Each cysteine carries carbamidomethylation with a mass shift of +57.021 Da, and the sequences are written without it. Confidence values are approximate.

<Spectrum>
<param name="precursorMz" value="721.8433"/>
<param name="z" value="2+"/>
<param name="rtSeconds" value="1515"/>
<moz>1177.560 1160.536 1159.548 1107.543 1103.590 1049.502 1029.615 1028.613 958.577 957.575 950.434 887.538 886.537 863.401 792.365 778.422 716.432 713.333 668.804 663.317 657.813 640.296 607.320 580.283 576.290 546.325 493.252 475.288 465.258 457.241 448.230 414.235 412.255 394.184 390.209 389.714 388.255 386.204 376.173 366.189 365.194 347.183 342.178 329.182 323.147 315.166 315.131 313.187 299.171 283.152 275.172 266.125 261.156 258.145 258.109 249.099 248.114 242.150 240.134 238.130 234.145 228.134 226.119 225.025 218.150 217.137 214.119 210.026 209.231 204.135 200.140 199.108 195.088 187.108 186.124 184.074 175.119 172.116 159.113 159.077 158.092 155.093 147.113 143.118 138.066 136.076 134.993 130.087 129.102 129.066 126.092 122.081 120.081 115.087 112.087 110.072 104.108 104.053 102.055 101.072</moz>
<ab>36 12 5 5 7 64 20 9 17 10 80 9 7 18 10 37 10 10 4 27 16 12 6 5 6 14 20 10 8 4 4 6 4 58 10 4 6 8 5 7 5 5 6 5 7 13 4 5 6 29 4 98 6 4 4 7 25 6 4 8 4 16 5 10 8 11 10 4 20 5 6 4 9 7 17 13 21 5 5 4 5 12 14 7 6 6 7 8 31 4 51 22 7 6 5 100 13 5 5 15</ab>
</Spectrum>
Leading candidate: AGHQVSAESWGTGR - 0.99
Modifications: none
Elemental formula: C60H91N21O21
Calculated monoisotopic mass: 1441.6698 Da
Matched intensity: 56%
Bonds covered: 10 of 13
Measured neutral mass: 1441.672 Da
Stretches of unproven order: A1-G2, G11-G13
Peaks accounted for:
a2: 101.072
imm(E): 102.055
imm(H): 110.072
imm(R-NH3): 112.087
b2: 129.066
y1-NH3: 158.092
SA internal: 159.077
VS-CO internal: 159.113
y1: 175.119
VS internal: 187.108
GH internal: 195.088
QV-CO internal: 200.140
QV internal: 228.134
a3: 238.130
VSA-H2O internal: 240.134
b3-H2O: 248.114
VSA internal: 258.145
b3: 266.125
QVS internal: 315.166
GHQ internal: 323.147
HQV internal: 365.194
a4: 366.189
b4-H2O: 376.173
QVSA internal: 386.204
y4: 390.209
b4: 394.184
a5: 465.258
b5: 493.252
y5: 576.290
b6: 580.283
y12²⁺: 657.813
y6: 663.317
p-NH3²⁺: 713.333
y7: 792.365
y8: 863.401
y9: 950.434
y10: 1049.502
y11-H2O: 1159.548
y11-NH3: 1160.536
y11: 1177.560

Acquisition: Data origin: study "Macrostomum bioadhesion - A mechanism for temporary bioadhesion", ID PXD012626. The material is from Macrostomum lignano. Recorded for this sample: strain: DV1. Proteolytic enzyme: trypsin. Spectra were recorded on Q Exactive using HCD fragmentation.